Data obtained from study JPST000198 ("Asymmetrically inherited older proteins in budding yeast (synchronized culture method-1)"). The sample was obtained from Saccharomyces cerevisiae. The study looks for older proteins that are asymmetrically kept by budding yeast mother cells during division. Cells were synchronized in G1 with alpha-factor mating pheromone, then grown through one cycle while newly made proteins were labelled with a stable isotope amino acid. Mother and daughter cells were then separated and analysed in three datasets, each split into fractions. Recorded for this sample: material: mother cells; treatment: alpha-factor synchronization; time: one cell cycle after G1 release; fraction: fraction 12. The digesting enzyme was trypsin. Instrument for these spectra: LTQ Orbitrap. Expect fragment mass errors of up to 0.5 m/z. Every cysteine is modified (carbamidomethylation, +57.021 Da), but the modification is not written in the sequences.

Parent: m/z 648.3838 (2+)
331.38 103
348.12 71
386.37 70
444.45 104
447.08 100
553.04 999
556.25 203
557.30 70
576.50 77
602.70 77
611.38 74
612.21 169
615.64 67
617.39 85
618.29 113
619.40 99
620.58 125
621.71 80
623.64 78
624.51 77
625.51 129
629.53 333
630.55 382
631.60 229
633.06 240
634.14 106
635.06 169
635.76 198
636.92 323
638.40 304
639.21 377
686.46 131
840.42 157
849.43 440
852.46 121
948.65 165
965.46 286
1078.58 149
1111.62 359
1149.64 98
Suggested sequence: ALYVYEIILAK (very strong, 99%)
PTMs: none
Formula: C64H102N12O16
Calculated monoisotopic mass: 1294.7537 Da
Mass error: -0.5 ppm
Backbone bonds with an ion: 8 of 10
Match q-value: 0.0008
Protein match: E3 ubiquitin-protein ligase TOM1 (TOM1, Q03280)
Residues: 1391-1401
Taxon: Saccharomyces cerevisiae
Residues the ladder does not order: A1-L2, E6-I7
Annotation:
331.38 103 y3
348.12 71 b3
386.37 70 n/a
444.45 104 y4
447.08 100 b4
553.04 999 n/a
556.25 203 y9²⁺
557.30 70 n/a
576.50 77 n/a
602.70 77 n/a
611.38 74 n/a
612.21 169 n/a
615.64 67 n/a
617.39 85 n/a
618.29 113 n/a
619.40 99 n/a
620.58 125 n/a
621.71 80 n/a
623.64 78 n/a
624.51 77 n/a
625.51 129 n/a
629.53 333 n/a
630.55 382 n/a
631.60 229 n/a
633.06 240 n/a
634.14 106 n/a
635.06 169 n/a
635.76 198 n/a
636.92 323 n/a
638.40 304 n/a
639.21 377 prec-H2O²⁺
686.46 131 y6
840.42 157 n/a
849.43 440 y7
852.46 121 b7
948.65 165 y8
965.46 286 b8
1078.58 149 b9
1111.62 359 y9
1149.64 98 b10